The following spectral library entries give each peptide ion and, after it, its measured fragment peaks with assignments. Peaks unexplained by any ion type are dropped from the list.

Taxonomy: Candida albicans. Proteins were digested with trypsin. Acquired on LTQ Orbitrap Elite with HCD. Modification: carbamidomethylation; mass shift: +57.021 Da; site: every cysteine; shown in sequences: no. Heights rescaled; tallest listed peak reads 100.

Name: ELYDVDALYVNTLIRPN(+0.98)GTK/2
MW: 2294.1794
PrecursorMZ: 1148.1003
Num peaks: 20
129.10 61 y(1)-H2O
130.09 21 y(1)-NH3
136.08 100 imm. Y
147.11 35 y(1)
215.14 46 a(2)
243.13 48 b(2)
300.16 19 internal DAL
305.18 41 y(3)
463.22 22 internal DALY
503.22 21 b(4)-H2O
517.27 22 y(5)
521.23 29 b(4)
673.37 29 y(6)
806.37 20 b(7)
1114.62 49 y(10)
1213.70 53 y(11)
1376.76 85 y(12)
1489.83 29 y(13)
1490.84 31 y(13) isotope
1675.90 47 y(15)
Confidence: 98%

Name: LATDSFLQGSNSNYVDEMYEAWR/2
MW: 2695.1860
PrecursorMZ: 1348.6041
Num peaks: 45
120.08 33 imm. F
136.08 10 imm. Y
157.13 12 a(2)
175.12 50 y(1)
185.13 20 b(2)
207.11 11 internal SF-CO
217.08 14 internal TD
233.17 11 internal FL-CO
235.11 21 internal SF
242.15 12 internal LQ
261.16 13 internal FL
286.10 18 internal TDS-H2O
304.11 16 internal TDS
332.13 17 internal DSF-H2O
348.19 21 internal SFL
350.14 20 internal DSF
361.20 33 y(2)
375.15 9 internal ATDS
383.20 12 b(4)-H2O
432.24 67 y(3)
463.22 15 internal DSFL
470.23 11 b(5)-H2O
488.24 12 b(5)
561.28 35 y(4)
607.31 12 a(6)
617.30 37 b(6)-H2O
635.31 29 b(6)
724.34 44 y(5)
730.38 16 b(7)-H2O
748.39 12 b(7)
855.38 31 y(6)
984.43 66 y(7)
1099.46 59 y(8)
1198.53 39 y(9)
1361.60 28 y(10)
1475.63 20 y(11)
1562.67 25 y(12)
1563.67 26 y(12) isotope
1676.72 29 y(13)
1763.75 21 y(14)
1802.74 10 y(15)-H2O
1820.76 100 y(15)
1931.81 32 y(16)-NH3
1948.84 30 y(16)
2061.89 16 y(17)
Confidence: 99%

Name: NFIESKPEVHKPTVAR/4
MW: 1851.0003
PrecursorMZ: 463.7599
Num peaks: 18
102.06 8 imm. E
110.07 87 imm. H
120.08 82 imm. F
158.09 8 y(1)-NH3
175.12 63 y(1)
234.13 48 a(2)
262.12 9 b(2)
272.17 19 y(5)^2+
326.17 8 internal PEV
404.74 9 y(7)^2+
446.28 11 y(4)
543.33 100 y(5)
567.33 44 y(10)^2+
591.33 22 internal PEVHK
671.43 17 y(6)
674.89 7 y(12)^2+
808.49 10 y(7)
1133.65 7 y(10)
Confidence: 99%